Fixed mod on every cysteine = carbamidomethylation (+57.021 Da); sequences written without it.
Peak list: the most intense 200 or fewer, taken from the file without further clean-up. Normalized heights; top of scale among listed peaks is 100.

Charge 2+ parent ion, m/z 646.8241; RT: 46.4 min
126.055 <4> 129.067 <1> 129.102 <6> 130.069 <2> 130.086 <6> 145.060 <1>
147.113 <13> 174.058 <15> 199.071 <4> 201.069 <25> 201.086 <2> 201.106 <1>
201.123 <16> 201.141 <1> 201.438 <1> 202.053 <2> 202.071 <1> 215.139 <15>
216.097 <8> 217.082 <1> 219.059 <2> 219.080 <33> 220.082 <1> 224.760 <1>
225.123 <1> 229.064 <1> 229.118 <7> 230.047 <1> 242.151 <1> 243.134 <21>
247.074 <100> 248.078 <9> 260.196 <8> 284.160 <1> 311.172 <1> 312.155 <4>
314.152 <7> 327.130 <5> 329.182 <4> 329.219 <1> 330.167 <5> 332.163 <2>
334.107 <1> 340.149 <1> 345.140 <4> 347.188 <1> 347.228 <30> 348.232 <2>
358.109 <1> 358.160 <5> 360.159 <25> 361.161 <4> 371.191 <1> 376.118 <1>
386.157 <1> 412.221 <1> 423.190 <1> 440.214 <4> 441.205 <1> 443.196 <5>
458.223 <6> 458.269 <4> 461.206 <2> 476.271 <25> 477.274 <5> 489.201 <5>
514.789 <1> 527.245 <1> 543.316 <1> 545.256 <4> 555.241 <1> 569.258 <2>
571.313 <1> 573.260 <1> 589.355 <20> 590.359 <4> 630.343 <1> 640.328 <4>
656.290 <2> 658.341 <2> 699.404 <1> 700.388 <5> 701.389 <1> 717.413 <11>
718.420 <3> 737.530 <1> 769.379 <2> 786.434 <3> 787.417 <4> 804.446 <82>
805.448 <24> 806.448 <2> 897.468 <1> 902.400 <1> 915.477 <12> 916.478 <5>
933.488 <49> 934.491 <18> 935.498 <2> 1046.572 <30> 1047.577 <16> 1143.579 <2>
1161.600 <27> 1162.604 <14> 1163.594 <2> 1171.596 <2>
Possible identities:
#1 MDLESQIESLK (prob. 99%)
Mods: none
Bond coverage: 10 of 10
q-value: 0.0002
Taxon: Bos taurus
Fragment assignments: 247.074 -> b2; 804.446 -> y7; 933.488 -> y8; 219.080 -> a2; 347.228 -> y3; 1046.572 -> y9; 1161.600 -> y10; 360.159 -> b3; 476.271 -> y4; 805.448 -> y7 iso1; 243.134 -> int(LE); 589.355 -> y5; 934.491 -> y8 iso1; 201.123 -> int(SL); 1047.577 -> y9 iso1; 215.139 -> int(LE-28); 1162.604 -> y10 iso1; 147.113 -> y1; 915.477 -> y8-18; 717.413 -> y6; 248.078 -> b2 iso1; 216.097 -> int(SQ); 260.196 -> y2; 229.118 -> int(DL); 130.086 -> y1-17; 458.223 -> int(LESQ); 129.102 -> y1-18; 358.160 -> int(DLE); 489.201 -> b4; 700.388 -> y6-17; 330.167 -> int(LES); 327.130 -> int(ESQ-18); 477.274 -> y4 iso1; 916.478 -> y8-18 iso1; 590.359 -> y5 iso1; 312.155 -> int(LES-18); 345.140 -> int(ESQ); 787.417 -> y7-17; 361.161 -> b3 iso1; 199.071 -> int(ES-18); 329.182 -> int(SQI); 786.434 -> y7-18; 718.420 -> y6 iso1; 348.232 -> y3 iso1; 806.448 -> y7 iso2; 332.163 -> a3; 461.206 -> a4; 935.498 -> y8 iso2; 1143.579 -> y10-18; 514.789 -> y9-18^2; 220.082 -> a2 iso1; 225.123 -> int(LE-18); 699.404 -> y6-18; 701.389 -> y6-17 iso1; 340.149 -> int(DLE-18); 311.172 -> int(SQI-18); 217.082 -> int(ES); 371.191 -> int(QIE); 329.219 -> y3-18; 229.064 -> b2-18; 242.151 -> int(QI)

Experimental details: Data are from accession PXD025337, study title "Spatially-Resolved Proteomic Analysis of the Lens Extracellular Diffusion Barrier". Source organism: Bos taurus. Laser capture microdissection of three cortical regions; soluble and insoluble fractions prepared; reduction, alkylation, Lys-C/trypsin digestion; LC-MS/MS on Q Exactive Plus. Sample conditions: material: lens cortex (laser capture microdissected). Proteolytic enzyme: trypsin. The instrument in this experiment was Q Exactive Plus; ions were fragmented by HCD.